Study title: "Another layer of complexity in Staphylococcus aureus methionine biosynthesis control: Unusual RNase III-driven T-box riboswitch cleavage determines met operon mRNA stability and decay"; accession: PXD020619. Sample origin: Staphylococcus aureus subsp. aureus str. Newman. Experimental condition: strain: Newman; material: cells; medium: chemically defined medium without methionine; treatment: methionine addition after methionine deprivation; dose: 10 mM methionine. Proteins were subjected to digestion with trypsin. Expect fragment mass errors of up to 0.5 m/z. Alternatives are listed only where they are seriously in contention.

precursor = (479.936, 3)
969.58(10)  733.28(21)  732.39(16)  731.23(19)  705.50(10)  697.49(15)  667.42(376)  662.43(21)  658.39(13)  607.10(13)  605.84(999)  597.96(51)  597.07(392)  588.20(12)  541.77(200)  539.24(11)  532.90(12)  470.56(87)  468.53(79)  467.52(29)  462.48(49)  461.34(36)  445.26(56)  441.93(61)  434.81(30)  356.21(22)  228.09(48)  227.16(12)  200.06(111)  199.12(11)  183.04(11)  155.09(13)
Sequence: NIQITYTHAQLK[Label:13C(6)15N(2)]
Confidence in the match: high
Calculated monoisotopic mass: 1436.7867 Da
Cleavages seen: 7 of 11
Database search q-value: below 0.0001
Fragment annotation:
y1 155.09
y7++ 434.81
y8 969.58
y9++ 541.77
y10++ 605.84
y11++ 662.43
y11+++ 441.93
b2 228.09
b3 356.21
b6 733.28
y10-H2O++ 597.07
a2 200.06